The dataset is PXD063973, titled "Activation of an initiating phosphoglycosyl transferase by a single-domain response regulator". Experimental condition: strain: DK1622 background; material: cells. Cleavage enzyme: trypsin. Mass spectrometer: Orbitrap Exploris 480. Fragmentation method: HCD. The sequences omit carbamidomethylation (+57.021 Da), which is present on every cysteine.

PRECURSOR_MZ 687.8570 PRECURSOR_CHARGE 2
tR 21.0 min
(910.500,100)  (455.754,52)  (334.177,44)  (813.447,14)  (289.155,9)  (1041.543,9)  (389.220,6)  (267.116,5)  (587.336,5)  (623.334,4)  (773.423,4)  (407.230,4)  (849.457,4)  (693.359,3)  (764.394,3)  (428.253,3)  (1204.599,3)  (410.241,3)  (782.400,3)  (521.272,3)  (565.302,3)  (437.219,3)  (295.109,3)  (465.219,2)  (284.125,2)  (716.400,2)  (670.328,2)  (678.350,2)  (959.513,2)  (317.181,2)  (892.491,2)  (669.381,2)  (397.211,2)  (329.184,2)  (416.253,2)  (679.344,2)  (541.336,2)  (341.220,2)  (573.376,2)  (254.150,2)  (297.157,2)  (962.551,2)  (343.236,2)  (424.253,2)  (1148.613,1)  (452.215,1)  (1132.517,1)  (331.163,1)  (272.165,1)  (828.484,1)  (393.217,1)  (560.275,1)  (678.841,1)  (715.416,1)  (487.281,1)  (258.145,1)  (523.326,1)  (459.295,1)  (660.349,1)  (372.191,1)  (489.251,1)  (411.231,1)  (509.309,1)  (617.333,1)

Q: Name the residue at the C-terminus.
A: Lysine, i.e. K.

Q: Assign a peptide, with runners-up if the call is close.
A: VAYMPPEQLQAK
Reliability: 0.99

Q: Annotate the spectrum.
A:
y4: 459.295
y6: 716.400
y7: 813.447
y7++: 407.230
y8: 910.500
y8++: 455.754
y9: 1041.543
y9++: 521.272
y10: 1204.599
b3: 334.177
b4: 465.219
y3-NH3: 329.184
y8-H2O: 892.491
a4: 437.219
p-H2O++: 678.841
p-NH3++: 679.344
internal YM-CO: 267.116
internal YM: 295.109
internal PPEQ: 452.215
internal PPEQL: 565.302
internal PPEQLQ: 693.359

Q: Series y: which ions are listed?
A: y4, y6, y7, y8, y9 and y10.